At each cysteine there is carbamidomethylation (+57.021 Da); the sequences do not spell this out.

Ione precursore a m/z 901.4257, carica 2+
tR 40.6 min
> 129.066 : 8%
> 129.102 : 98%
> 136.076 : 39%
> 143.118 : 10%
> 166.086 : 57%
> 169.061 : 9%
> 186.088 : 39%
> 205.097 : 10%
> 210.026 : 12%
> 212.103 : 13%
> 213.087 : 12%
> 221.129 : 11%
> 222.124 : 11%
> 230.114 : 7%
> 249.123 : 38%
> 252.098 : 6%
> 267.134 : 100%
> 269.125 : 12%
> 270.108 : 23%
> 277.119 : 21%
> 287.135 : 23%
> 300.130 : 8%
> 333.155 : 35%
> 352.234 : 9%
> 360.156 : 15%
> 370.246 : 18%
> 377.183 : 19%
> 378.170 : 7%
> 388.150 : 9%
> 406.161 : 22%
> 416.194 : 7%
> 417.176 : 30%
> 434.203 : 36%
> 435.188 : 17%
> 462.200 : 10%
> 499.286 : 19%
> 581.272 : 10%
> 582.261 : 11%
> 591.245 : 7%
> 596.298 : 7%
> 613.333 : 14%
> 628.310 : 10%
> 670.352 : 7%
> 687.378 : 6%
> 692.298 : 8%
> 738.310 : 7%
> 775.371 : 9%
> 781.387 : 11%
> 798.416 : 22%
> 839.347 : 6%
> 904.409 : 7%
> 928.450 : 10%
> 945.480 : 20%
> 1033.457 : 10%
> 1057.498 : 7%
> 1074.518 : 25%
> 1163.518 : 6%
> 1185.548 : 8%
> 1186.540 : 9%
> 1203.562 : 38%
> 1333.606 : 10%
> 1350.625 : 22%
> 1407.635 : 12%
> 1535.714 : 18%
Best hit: GLKAENGQFEEFGQTF
Est. probability: 99%
Mods: none
Elemental formula: C81H116N20O27
Calculated monoisotopic mass: 1800.8319 Da
Error: +2.8 ppm
Cleavage: one end was not made by the enzyme
Interpreted peaks: {"a2": 143.118, "y1": 166.086, "int. GQ": 186.088, "int. FG": 205.097, "int. QT-H2O": 212.103, "int. QT": 230.114, "y2-H2O": 249.123, "y2": 267.134, "int. GQT-H2O": 269.125, "int. FE": 277.119, "int. GQT": 287.135, "int. NGQ": 300.130, "int. GQF": 333.155, "b4-H2O": 352.234, "b4": 370.246, "y3-H2O": 377.183, "y3-NH3": 378.170, "int. FEE-H2O": 388.150, "int. FEE": 406.161, "y4-H2O": 434.203, "y4-NH3": 435.188, "int. GQFE": 462.200, "b5": 499.286, "y5-H2O": 581.272, "y5-NH3": 582.261, "b6-NH3": 596.298, "b6": 613.333, "b7": 670.352, "b8-NH3": 781.387, "b8": 798.416, "y7-H2O": 839.347, "b9-NH3": 928.450, "b9": 945.480, "b10-NH3": 1057.498, "b10": 1074.518, "b11-H2O": 1185.548, "b11-NH3": 1186.540, "b11": 1203.562, "b12-NH3": 1333.606, "b12": 1350.625, "b13": 1407.635, "b14": 1535.714}

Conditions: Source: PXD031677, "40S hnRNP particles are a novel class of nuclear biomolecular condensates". Sample origin: Homo sapiens. Gradient fraction 9 was acetone/TCA precipitated and digested with LysC/trypsin, then run on nanoLC-Q Exactive HF (90 min C18, DDA, 3 injections). FLAG IP eluates were in-gel digested and run on a Q Exactive. The protease used was trypsin.